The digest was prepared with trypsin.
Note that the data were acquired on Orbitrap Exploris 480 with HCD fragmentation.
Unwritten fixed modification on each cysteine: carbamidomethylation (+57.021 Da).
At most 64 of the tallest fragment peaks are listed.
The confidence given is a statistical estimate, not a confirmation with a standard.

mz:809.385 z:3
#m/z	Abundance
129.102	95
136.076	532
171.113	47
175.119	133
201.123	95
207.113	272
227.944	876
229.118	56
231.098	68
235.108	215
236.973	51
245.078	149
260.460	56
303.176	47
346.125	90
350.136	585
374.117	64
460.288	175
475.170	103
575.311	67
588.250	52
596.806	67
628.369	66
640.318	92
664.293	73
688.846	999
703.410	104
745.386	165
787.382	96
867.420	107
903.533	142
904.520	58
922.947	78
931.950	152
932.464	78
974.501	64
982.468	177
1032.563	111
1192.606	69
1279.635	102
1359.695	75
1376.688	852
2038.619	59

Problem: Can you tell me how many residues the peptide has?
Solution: It contains 21 residues.

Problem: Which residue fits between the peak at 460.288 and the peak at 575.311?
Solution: The residue mass of aspartate (D) is 115.027, which matches the gap of 115.023.

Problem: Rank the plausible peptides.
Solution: {"YADLTEDQ[Deamidated]LPSCESLKDTIAR": "95%"}

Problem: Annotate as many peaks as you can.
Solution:
ion	m/z
y1	175.12
y4	460.29
y5	575.31
y6	703.41
y8	903.53
y9	1032.56
y10	1192.61
y10^2+	596.81
y11	1279.64
y11^2+	640.32
y12	1376.69
y12^2+	688.85
y13^2+	745.39
y15^2+	867.42
y16^2+	931.95
y17^2+	982.47
b2	235.11
b3	350.14
y16-18^2+	922.95
a2	207.11
int SL	201.12
int DL	229.12
int TE	231.10
int ED	245.08
int TED	346.13
int EDQ[Deamidated]	374.12
int TEDQ[Deamidated]	475.17
Y immonium	136.08

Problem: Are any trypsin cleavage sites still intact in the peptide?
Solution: Cleavage did not occur after K16; the total is 1.

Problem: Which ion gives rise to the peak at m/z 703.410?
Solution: m/z 703.410 represents y6, namely the last 6 residues (KDTIAR), charge 1+.

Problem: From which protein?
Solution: Phosphoglycerate mutase 1 (Pgam1, Q9DBJ1, Mus musculus), residues 142 to 162 (shared; other genes: 3).